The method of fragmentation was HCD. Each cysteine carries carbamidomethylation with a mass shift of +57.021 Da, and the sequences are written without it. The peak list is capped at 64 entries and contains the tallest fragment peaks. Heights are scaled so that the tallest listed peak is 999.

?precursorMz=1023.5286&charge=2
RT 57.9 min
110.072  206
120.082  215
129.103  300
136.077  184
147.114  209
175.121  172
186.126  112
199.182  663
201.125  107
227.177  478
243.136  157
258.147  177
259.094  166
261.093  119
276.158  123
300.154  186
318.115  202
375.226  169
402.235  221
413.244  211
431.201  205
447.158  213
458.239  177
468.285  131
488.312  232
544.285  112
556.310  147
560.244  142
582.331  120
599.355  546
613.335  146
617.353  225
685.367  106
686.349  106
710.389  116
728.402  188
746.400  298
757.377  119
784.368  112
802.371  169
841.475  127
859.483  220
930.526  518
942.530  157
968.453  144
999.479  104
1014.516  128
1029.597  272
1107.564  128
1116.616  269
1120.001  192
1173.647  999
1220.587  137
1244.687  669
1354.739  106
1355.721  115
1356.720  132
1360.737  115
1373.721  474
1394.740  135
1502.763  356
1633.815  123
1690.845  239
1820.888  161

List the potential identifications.
IIEGMEEAGSVALEELVEK
Assignment confidence: 99%

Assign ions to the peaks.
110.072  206 unknown
120.082  215 unknown
129.103  300 y1-H2O
136.077  184 unknown
147.114  209 y1
175.121  172 unknown
186.126  112 unknown
199.182  663 a2
201.125  107 unknown
227.177  478 b2
243.136  157 IE internal
258.147  177 y2-H2O
259.094  166 EE internal
261.093  119 ME internal
276.158  123 y2
300.154  186 unknown
318.115  202 EGM internal
375.226  169 y3
402.235  221 unknown
413.244  211 b4
431.201  205 IEGM internal
447.158  213 EGME internal
458.239  177 unknown
468.285  131 unknown
488.312  232 y4
544.285  112 b5
556.310  147 unknown
560.244  142 unknown
582.331  120 unknown
599.355  546 unknown
613.335  146 unknown
617.353  225 y5
685.367  106 unknown
686.349  106 unknown
710.389  116 unknown
728.402  188 unknown
746.400  298 y6
757.377  119 unknown
784.368  112 b7-H2O
802.371  169 b7
841.475  127 y7-H2O
859.483  220 y7
930.526  518 y8
942.530  157 unknown
968.453  144 unknown
999.479  104 unknown
1014.516  128 precursor-H2O++
1029.597  272 y9
1107.564  128 unknown
1116.616  269 y10
1120.001  192 unknown
1173.647  999 y11
1220.587  137 unknown
1244.687  669 y12
1354.739  106 unknown
1355.721  115 y13-H2O
1356.720  132 y13-H2O 13C
1360.737  115 unknown
1373.721  474 y13
1394.740  135 unknown
1502.763  356 y14
1633.815  123 y15
1690.845  239 y16
1820.888  161 unknown

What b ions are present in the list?
b2, b4, b5 and b7.

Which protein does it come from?
Beta-Ala-His dipeptidase (CNDP1, Q96KN2), residues 194 to 212.